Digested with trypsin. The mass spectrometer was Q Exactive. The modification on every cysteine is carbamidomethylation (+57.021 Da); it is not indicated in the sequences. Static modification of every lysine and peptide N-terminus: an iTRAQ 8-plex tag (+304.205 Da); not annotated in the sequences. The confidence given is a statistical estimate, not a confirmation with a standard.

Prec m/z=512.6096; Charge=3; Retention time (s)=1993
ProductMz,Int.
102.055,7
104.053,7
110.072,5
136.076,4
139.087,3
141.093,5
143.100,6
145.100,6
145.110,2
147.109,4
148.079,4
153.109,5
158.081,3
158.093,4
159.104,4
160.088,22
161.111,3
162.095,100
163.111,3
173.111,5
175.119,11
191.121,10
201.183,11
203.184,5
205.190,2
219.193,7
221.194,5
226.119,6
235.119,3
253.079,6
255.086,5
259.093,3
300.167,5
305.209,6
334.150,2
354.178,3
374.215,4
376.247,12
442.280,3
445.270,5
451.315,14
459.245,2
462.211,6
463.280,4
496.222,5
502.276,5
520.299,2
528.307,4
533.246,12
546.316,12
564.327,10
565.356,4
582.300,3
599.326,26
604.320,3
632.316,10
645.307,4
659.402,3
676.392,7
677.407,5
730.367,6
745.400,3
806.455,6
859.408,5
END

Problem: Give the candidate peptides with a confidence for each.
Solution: ASTIEMPQQAR (0.99)

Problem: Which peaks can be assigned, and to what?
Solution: 102.055: Imm-E; 104.053: Imm-M; 158.093: y1-NH3; 175.119: y1; 300.167: y5++; 354.178: internal PQQ; 374.215: y3; 376.247: b1; 445.270: b2-H2O; 463.280: b2; 502.276: y4; 546.316: b3-H2O; 564.327: b3; 582.300: y5-NH3; 599.326: y5; 659.402: b4-H2O; 677.407: b4; 730.367: y6; 806.455: b5; 859.408: y7